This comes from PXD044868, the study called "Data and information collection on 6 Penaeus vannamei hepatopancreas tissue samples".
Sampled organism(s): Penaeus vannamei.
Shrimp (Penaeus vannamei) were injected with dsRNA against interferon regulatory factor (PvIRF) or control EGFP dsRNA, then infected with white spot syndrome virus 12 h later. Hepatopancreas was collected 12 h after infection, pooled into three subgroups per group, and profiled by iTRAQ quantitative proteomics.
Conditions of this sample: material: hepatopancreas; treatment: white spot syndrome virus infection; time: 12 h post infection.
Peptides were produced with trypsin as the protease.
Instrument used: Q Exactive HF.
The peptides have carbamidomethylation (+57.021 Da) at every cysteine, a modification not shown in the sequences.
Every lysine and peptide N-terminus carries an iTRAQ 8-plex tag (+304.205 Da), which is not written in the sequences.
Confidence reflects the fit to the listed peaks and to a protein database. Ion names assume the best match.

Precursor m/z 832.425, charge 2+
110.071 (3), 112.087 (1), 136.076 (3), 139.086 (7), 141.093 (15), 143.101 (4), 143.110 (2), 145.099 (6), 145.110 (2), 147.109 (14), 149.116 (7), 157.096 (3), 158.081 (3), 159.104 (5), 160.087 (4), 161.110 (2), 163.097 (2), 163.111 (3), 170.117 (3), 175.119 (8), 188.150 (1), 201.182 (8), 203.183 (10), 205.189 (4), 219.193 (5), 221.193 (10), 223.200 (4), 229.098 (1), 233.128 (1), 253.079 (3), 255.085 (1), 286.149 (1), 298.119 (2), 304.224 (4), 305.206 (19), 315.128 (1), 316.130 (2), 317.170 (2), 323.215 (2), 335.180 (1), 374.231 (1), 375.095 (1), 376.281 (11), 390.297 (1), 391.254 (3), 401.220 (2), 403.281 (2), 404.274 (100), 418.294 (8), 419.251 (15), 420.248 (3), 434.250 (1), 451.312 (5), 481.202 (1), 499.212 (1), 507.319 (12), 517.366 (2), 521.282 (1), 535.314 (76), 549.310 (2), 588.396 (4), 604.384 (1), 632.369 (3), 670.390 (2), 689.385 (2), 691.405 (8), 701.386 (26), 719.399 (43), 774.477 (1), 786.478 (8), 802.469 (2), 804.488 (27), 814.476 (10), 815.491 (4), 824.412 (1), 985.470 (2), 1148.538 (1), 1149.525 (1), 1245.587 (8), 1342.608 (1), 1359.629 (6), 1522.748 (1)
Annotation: 175.119 is y1 +R | 549.310 is y4 +FVQ | 985.470 is y8 | 1148.538 is y9 +Y | 1245.587 is y10 +P | 419.251 is b1 +N | 286.149 is y2-NH3 | 391.254 is a1 | 112.087 is immonium R-NH3 | 136.076 is immonium Y
What it could be:
1. NPYGYSEFVQR (90%)
Modifications: only the fixed ones
Explained intensity: 8%
Cleavages seen: 5 of 10
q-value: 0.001
Stretches of unproven order: G4-E7, F8-Q10